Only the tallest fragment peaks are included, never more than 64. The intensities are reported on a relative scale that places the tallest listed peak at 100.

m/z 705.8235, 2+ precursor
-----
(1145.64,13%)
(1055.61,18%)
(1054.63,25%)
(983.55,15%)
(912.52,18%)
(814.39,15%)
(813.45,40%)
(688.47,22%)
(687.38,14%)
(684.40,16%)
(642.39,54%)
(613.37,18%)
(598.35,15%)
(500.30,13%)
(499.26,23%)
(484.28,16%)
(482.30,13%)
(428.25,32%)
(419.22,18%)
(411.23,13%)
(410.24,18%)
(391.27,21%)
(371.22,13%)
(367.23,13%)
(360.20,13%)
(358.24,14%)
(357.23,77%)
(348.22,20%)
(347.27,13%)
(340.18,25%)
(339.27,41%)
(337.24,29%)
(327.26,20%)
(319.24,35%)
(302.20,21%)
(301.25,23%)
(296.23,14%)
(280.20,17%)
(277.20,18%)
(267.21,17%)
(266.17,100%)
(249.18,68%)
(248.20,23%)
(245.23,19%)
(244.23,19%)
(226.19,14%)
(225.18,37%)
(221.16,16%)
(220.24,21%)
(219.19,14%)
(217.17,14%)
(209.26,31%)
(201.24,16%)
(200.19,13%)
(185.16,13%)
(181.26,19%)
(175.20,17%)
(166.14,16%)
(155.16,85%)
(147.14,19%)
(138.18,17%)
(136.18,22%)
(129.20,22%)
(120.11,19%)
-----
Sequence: HQAFEAEVAAHSN
Est. probability: 99%
Could also be: none
Mods: none
Calculated monoisotopic mass: 1409.6324 Da
Precursor error: +0.0 ppm
Share of listed intensity explained: 45%
Source protein: Spectrin alpha chain isoform X1 (551291, A0A7M7IGA1)
Taxon: Apis mellifera
Neutral mass: 1409.632 Da
Cleavage: one end was not made by the enzyme
Identified fragments:
  120.11 Imm-F
  220.24 y2
  248.20 b2-H2O
  249.18 b2-NH3
  266.17 b2
  319.24 b3-H2O
  337.24 b3
  357.23 y3
  358.24 y3 isotope
  410.24 y4-H2O
  428.25 y4
  482.30 y5-NH3
  484.28 b4
  499.26 y5
  598.35 y6
  613.37 b5
  684.40 b6
  813.45 b7
  814.39 b7 isotope
  912.52 b8
  983.55 b9
  1054.63 b10
  1055.61 b10 isotope
  1145.64 y11

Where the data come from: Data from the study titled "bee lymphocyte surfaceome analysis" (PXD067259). Species: Apis mellifera. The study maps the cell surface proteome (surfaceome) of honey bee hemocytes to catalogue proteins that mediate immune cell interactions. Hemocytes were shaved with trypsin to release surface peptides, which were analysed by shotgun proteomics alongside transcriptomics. Recorded for this sample: material: hemocytes; extract: cell-surface tryptic shaving peptides. Enzyme: trypsin. Fragmentation: HCD; instrument: Orbitrap Exploris 240. Fragment masses are of low resolution, good to about 0.5 m/z.